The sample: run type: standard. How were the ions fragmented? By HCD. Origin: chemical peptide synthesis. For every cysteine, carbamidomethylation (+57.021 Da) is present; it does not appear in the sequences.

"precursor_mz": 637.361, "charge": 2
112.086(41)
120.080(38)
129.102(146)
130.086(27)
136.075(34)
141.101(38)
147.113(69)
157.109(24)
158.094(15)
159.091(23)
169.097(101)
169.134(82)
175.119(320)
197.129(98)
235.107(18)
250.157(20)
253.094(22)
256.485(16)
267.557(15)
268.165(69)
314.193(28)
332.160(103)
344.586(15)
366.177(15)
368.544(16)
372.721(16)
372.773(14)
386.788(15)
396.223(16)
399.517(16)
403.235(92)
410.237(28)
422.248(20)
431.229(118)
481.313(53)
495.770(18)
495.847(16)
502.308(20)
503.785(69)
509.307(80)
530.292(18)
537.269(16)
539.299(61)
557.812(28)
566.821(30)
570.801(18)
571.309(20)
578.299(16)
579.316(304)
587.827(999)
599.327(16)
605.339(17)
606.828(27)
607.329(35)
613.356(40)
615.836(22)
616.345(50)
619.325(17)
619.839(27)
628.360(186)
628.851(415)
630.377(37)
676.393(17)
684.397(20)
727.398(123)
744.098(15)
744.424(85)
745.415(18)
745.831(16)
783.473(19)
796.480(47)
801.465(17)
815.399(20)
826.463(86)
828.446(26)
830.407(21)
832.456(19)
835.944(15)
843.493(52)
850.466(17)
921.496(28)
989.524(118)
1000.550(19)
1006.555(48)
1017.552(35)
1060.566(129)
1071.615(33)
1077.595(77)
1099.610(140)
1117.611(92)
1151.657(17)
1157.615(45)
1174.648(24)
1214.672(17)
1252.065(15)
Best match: VPAYVNWIRR (99%)
Mods: none
Formula: C60H92N18O13
Calculated monoisotopic mass: 1272.7091 Da
Measured neutral mass: 1272.707 Da
Order not fixed by the main ion series: I8-R9
Ion assignments:
112.086,imm. R-NH3
136.075,imm. Y
141.101,int. PA-CO
157.109,y1-H2O
158.094,y1-NH3
159.091,imm. W
169.097,int. PA
169.134,a2
175.119,y1
197.129,b2
235.107,int. AY
250.157,b3-H2O
268.165,b3
314.193,y2-NH3
332.160,int. PAY
372.721,y5++
403.235,a4
422.248,y6++
431.229,b4
503.785,y7++
530.292,b5
539.299,y8++
579.316,y9-NH3++
587.827,y9++
613.356,y4-NH3
628.360,precursor-H2O++
628.851,precursor-NH3++
630.377,y4
727.398,y5-NH3
744.424,y5
826.463,y6-NH3
830.407,b7
843.493,y6
989.524,y7-NH3
1006.555,y7
1060.566,y8-NH3
1071.615,a9
1077.595,y8
1099.610,b9
1157.615,y9-NH3
1174.648,y9